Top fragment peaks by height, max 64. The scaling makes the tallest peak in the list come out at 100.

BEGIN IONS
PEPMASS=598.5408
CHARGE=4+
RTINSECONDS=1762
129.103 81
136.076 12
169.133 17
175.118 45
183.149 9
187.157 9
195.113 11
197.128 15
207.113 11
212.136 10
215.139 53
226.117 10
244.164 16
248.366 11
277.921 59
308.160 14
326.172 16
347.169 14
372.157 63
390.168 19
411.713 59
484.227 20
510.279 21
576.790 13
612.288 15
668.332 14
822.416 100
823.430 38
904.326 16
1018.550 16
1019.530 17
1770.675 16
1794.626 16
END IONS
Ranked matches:
1. ELM(+15.99)PPQAGM(+15.99)EKEPVPLQHGDR (strong, 90%)
Modifications: oxidation on M3 and oxidation on M9 | Error: -0.7 ppm | Bonds covered: 7 of 20 | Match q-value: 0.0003 | Organism: Homo sapiens | Order not fixed by the main ion series: E1-M3, P4-E12, P13-V14, P15-L16, G19-D20
Labelled peaks: 169.13 internal PV-CO, 175.12 y1, 195.11 internal PP, 197.13 internal PV, 215.14 a2, 226.12 internal PQ, 326.17 b3-CH4SO, 347.17 y3, 372.16 b3-H2O, 390.17 b3, 411.71 y7^2, 484.23 y4, 612.29 y5, 822.42 y7, 1018.55 y9

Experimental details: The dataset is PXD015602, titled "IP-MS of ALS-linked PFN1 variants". Source organism: Homo sapiens. The proteins underwent trypsin digestion. Mass spectrometer: Q Exactive. Fragmentation method: HCD.